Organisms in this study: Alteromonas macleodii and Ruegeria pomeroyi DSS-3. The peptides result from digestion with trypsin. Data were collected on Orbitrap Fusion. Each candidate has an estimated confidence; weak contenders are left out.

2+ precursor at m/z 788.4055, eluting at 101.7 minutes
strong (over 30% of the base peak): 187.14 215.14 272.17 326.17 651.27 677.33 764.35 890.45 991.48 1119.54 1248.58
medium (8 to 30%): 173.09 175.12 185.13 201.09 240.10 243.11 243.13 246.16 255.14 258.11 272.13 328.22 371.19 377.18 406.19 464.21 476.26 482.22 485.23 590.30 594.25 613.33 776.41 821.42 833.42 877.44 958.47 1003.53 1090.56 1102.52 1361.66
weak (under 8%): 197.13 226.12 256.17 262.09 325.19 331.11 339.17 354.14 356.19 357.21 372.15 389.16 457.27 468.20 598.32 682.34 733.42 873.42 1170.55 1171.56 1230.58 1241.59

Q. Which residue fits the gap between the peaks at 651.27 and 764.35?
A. The residue matching the gap of 113.08 is leucine or isoleucine (L/I), residue mass 113.08.

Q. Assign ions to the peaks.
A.
mz,ion
175.12,y1 +R
246.16,y2 +A
406.19,y3 +C[+57.0215]
594.25,y5 +GM
651.27,y6 +G
764.35,y7 +L
877.44,y8 +I
991.48,y9 +N
1119.54,y10 +Q
1248.58,y11 +E
1361.66,y12 +L
215.14,b2 +TI
328.22,b3 +L
457.27,b4 +E
389.16,y3-NH3
1102.52,y10-NH3
197.13,b2-H2O
682.34,b6-NH3
187.14,a2
240.10,EQ-H2O internal
243.11,QN internal
243.13,LE internal
258.11,EQ internal
354.14,EQN-H2O internal
356.19,QNI internal
371.19,LEQ internal
372.15,EQN internal
485.23,LEQN internal

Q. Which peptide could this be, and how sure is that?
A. {"TILEQNILGGMC[+57.0215]AR": "very strong, 99%"}
Further peaks fit a co-eluting peptide: AGFEAGLASWQAPDHPYSDLAR, charge 3, m/z 787.04; its peaks: y7 821.42, y8 958.47, y10 1170.55, y11 1241.59